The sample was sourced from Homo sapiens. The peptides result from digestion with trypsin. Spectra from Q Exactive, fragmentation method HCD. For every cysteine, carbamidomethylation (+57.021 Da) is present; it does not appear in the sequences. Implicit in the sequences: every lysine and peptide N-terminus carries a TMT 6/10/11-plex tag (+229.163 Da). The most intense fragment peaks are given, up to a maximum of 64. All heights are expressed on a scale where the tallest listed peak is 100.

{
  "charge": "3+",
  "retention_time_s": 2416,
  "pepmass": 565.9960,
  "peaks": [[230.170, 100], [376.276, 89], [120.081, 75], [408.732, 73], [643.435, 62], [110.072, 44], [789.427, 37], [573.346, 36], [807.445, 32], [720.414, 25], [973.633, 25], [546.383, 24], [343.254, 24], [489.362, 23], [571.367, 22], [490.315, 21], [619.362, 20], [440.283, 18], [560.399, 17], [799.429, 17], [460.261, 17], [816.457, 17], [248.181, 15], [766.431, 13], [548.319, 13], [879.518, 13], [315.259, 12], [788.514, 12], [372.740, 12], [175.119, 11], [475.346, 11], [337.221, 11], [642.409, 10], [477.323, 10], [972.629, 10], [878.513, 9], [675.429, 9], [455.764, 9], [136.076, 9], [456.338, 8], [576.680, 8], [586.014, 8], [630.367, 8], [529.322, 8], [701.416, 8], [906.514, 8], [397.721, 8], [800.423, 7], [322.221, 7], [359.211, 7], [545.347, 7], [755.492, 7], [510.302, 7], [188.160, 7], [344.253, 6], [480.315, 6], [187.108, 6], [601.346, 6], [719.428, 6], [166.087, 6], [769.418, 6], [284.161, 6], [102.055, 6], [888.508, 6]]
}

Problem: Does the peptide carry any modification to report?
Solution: Yes: oxidation on M7.

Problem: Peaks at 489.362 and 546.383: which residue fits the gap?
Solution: The gap comes to 57.021. The residue that fits is glycine (G), residue mass 57.021.

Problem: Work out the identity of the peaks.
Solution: 376.276 -> y(1), 489.362 -> y(2), 546.383 -> y(3), 643.435 -> y(4), 322.221 -> y(4)++, 359.211 -> b(1), 460.261 -> b(2), 573.346 -> b(3), 720.414 -> b(4), 807.445 -> b(5), 906.514 -> b(6), 789.427 -> b(5)-H2O, 888.508 -> b(6)-H2O, 545.347 -> a(3), 878.513 -> a(6), 102.055 -> immonium E, 120.081 -> immonium F, 230.170 -> tag ion

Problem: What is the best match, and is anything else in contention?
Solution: ETLFSVM(ox)PGLK, confident